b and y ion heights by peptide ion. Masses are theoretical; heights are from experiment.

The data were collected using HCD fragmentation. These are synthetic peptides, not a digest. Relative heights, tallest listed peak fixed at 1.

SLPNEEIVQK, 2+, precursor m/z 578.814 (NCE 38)
147.113  0.630 = y1
201.123  0.460 = b2
275.171  0.690 = y2
374.240  0.900 = y3
412.219  0.020 = b4
478.756  1.000 = y8^2
487.324  0.470 = y4
535.298  0.010 = y9^2
541.262  0.010 = b5
616.366  0.290 = y5
745.409  0.430 = y6
859.452  0.750 = y7
956.505  0.440 = y8

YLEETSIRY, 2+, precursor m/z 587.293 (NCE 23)
182.081  0.040 = y1
277.155  0.420 = b2
338.182  0.070 = y2
406.197  0.110 = b3
449.219  0.040 = y7^2
451.266  0.030 = y3
496.756  0.110 = b8^2
505.761  0.040 = y8^2
535.240  0.050 = b4
538.298  0.100 = y4
636.288  0.030 = b5
639.346  0.170 = y5
768.389  0.260 = y6
897.431  1.000 = y7
992.505  0.040 = b8
1010.515  0.090 = y8

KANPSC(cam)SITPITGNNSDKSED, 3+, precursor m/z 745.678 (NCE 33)
134.045  0.293 = y1
200.139  0.069 = b2
249.637  0.052 = b5^2
263.087  0.052 = y2
314.182  0.293 = b3
350.119  0.052 = y3
373.169  0.069 = b7^2
429.711  0.034 = b8^2
478.214  0.259 = y4
480.234  0.845 = b9^2
498.267  0.103 = b5
528.761  0.224 = b10^2
533.718  0.103 = y10^2
593.241  0.155 = y5
635.827  0.069 = b12^2
638.786  0.586 = y12^2
658.298  0.172 = b6
680.273  0.276 = y6
689.310  0.069 = y13^2
745.852  0.224 = y14^2
794.316  0.172 = y7
858.414  0.569 = b8
908.359  0.138 = y8
943.457  0.069 = b18^2
959.461  1.000 = b9
965.381  0.448 = y9
986.973  0.052 = b19^2
1051.495  0.052 = b20^2
1066.428  0.604 = y10
1169.598  0.190 = b11
1179.512  0.069 = y11
1276.565  0.293 = y12

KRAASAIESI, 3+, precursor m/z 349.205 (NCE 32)
132.102  0.490 = y1
219.134  0.200 = y2
257.658  0.020 = b5^2
285.203  0.030 = b2
293.177  0.130 = b6^2
349.719  0.080 = b7^2
414.240  0.020 = b8^2
427.278  0.080 = b4
514.310  0.110 = b5
585.347  1.000 = b6
698.431  0.260 = b7
827.473  0.110 = b8

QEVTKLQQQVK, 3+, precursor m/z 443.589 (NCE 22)
147.113  0.050 = y1
246.181  0.020 = y2
258.108  0.070 = b2
372.224  0.080 = y6^2
436.272  0.260 = y7^2
486.795  1.000 = y8^2
502.298  0.070 = y4
536.330  0.840 = y9^2
591.828  0.050 = b10^2
600.851  0.100 = y10^2
630.357  0.070 = y5
743.441  0.050 = y6

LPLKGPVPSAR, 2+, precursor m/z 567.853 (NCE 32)
175.119  0.050 = y1
211.144  0.340 = b2
324.228  0.100 = b3
406.243  0.300 = y8^2
430.241  0.110 = y4
452.323  0.110 = b4
462.785  0.070 = y9^2
509.345  0.080 = b5
511.311  0.510 = y10^2
626.362  0.300 = y6
683.383  1.000 = y7
705.466  0.020 = b7
811.478  0.290 = y8
924.562  0.190 = y9
1021.615  0.030 = y10

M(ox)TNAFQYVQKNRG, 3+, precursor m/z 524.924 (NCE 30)
232.140  0.040 = y2
249.090  0.240 = b2
346.183  0.140 = y3
351.206  0.060 = y6^2
363.133  0.040 = b3
432.738  0.230 = y7^2
434.170  0.060 = b4
474.278  0.250 = y4
496.767  0.540 = y8^2
570.301  0.820 = y9^2
602.337  0.540 = y5
605.820  0.750 = y10^2
662.841  1.000 = y11^2
701.405  0.280 = y6
709.297  0.050 = b6
713.365  0.350 = y12^2
864.469  0.280 = y7
992.527  0.150 = y8
1139.596  0.040 = y9

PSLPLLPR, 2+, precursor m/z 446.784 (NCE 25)
185.092  0.200 = b2
272.172  0.030 = y2
298.176  0.110 = b3
298.200  0.060 = y5^2
354.742  0.080 = y6^2
385.256  0.020 = y3
498.340  0.040 = y4
595.393  1.000 = y5
708.477  0.150 = y6
795.509  0.190 = y7

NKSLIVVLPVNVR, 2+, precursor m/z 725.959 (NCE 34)
175.119  0.090 = y1
243.145  0.440 = b2
274.187  0.030 = y2
330.177  0.260 = b3
388.230  0.020 = y3
443.261  0.260 = b4
556.345  0.160 = b5
584.352  0.480 = y5
655.414  0.100 = b6
668.937  0.030 = y12^2
697.436  0.390 = y6
754.482  0.050 = b7
796.504  0.670 = y7
867.566  0.030 = b8
895.572  1.000 = y8
1008.656  0.610 = y9
1121.740  0.350 = y10
1208.772  0.620 = y11

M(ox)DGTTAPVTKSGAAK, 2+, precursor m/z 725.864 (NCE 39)
147.113  0.130 = y1
218.150  0.140 = y2
263.070  0.590 = b2
289.187  0.030 = y3
320.091  0.210 = b3
346.208  0.160 = y4
421.139  0.060 = b4
429.756  0.110 = y9^2
433.241  0.420 = y5
465.274  0.030 = y10^2
522.186  0.020 = b5
561.336  0.250 = y6
593.224  0.020 = b6
662.383  0.370 = y7
761.452  0.090 = y8
858.504  1.000 = y9
929.541  0.270 = y10
1030.589  0.150 = y11
1131.637  0.050 = y12
1188.658  0.050 = y13
1303.685  0.040 = y14

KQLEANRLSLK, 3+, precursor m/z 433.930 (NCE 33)
147.113  1.000 = y1
257.161  0.097 = b2
260.197  0.226 = y2
347.229  0.161 = y3
370.245  0.097 = b3
401.251  0.258 = y7^2
420.738  0.129 = b7^2
460.313  0.097 = y4
465.772  0.290 = y8^2
477.280  0.065 = b8^2
499.287  0.032 = b4
520.796  0.419 = b9^2
522.314  0.903 = y9^2
577.338  0.839 = b10^2
586.343  0.419 = y10^2
616.414  0.065 = y5
730.457  0.226 = y6
801.494  0.806 = y7
930.537  0.968 = y8
1040.585  0.065 = b9
1043.621  0.226 = y9